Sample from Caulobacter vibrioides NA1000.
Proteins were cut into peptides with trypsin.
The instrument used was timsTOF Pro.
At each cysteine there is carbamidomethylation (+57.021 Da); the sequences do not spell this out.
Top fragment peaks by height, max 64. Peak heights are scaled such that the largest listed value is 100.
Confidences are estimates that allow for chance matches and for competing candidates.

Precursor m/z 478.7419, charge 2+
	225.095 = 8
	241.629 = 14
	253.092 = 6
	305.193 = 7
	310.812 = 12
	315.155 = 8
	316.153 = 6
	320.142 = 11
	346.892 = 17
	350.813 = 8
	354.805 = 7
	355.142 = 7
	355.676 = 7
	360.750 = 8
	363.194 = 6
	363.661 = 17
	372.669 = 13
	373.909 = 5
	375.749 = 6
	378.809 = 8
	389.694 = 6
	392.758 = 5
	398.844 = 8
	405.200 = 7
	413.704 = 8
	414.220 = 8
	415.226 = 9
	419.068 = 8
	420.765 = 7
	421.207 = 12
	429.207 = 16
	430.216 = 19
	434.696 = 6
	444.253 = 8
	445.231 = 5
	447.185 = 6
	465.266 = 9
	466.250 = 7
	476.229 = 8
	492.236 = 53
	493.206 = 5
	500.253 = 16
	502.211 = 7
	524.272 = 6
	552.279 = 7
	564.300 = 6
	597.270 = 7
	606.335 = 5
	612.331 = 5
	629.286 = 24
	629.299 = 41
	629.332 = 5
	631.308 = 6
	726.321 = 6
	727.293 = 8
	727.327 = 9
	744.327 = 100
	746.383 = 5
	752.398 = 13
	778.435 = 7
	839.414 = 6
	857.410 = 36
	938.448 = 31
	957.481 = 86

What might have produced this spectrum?
VLDHSTRE
Chance of being right: 99%
Other contenders: none found

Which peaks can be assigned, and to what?
744.327 y6; 492.236 y4; 629.299 y5; 857.410 y7; 363.661 y6-H2O 2+; 429.207 y7 2+; 372.669 y6 2+; 727.293 y6-NH3; 315.155 y5 2+; 552.279 b5; 726.321 y6-H2O; 839.414 y7-H2O